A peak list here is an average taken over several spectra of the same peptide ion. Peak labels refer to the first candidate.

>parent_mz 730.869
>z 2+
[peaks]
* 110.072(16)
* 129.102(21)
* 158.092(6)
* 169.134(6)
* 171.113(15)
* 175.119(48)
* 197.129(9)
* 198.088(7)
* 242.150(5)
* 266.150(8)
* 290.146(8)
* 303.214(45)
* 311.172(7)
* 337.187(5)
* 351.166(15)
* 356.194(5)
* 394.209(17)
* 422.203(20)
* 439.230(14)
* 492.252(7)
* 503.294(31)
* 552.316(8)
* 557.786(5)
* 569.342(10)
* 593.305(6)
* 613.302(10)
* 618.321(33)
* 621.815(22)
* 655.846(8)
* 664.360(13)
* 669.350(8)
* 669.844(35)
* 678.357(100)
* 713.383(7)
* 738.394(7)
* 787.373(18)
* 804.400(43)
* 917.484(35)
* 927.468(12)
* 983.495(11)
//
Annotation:
175.12,y1 +R
303.21,y2 +K
503.29,y4 +AE
618.32,y5 +D
804.40,y6 +W
917.48,y7 +I
171.11,b2 +IG
242.15,b3 +A
356.19,b4 +N
158.09,y1-NH3
787.37,y6-NH3
Best hit: IGANM(cam)IWDAEKR [99%]
Calculated monoisotopic mass: 1459.7242 Da
Explained intensity: 40%
Bond coverage: 9 of 11
Source protein: Cysteine synthase A (cysK, P0ABK5)
Residues whose order the peaks leave open: I1-G2, A9-E10

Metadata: Material from Escherichia coli was analysed. Which fragmentation method? HCD.